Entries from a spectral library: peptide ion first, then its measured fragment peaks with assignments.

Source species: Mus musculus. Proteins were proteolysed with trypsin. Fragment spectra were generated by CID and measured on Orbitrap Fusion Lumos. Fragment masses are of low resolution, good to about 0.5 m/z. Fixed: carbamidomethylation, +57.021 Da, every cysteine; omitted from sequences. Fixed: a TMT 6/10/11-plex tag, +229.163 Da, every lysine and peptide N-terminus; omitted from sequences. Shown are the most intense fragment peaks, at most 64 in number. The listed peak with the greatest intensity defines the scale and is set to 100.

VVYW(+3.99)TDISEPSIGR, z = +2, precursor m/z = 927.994
301.28 9 a1
329.26 22 b1
376.33 12
428.33 26 b2
529.38 78 y5
530.35 11 y5 M+1
546.40 6
591.44 14 b3
647.54 6
658.46 6 y6
745.50 19 y7
753.54 16 a4
781.53 16 b4
794.55 8
799.69 6
858.59 96 y8
859.57 18 y8 M+1
864.58 7 b5-H2O
882.53 11 b5
884.42 8
886.56 8
889.31 6
891.43 6
892.32 10
896.02 16
896.85 15
900.65 13
901.49 6
904.74 8
905.87 13
906.73 18
907.47 7
909.88 9
910.49 6
919.14 8 p-H2O 2+
973.62 13 y9
997.63 100 b6
998.60 18 b6 M+1
1069.80 8
1071.62 8
1074.67 24 y10
1075.65 6 y10 M+1
1110.71 27 b7
1197.72 19 b8
1246.69 6 y11-H2O
1264.70 21 y11
1265.68 7 y11 M+1
1298.81 7 a9
1308.73 32 b9-H2O
1309.70 9 b9-H2O M+1
1326.75 69 b9
1327.81 17 b9 M+1
1427.80 54 y12
1428.74 15 y12 M+1
1479.70 10
1480.75 6
1526.80 60 y13
1527.87 19 y13 M+1
1625.89 10
1696.96 14
1697.92 15
1698.92 13
1699.94 12
1700.89 14
Confidence in the match: 0.90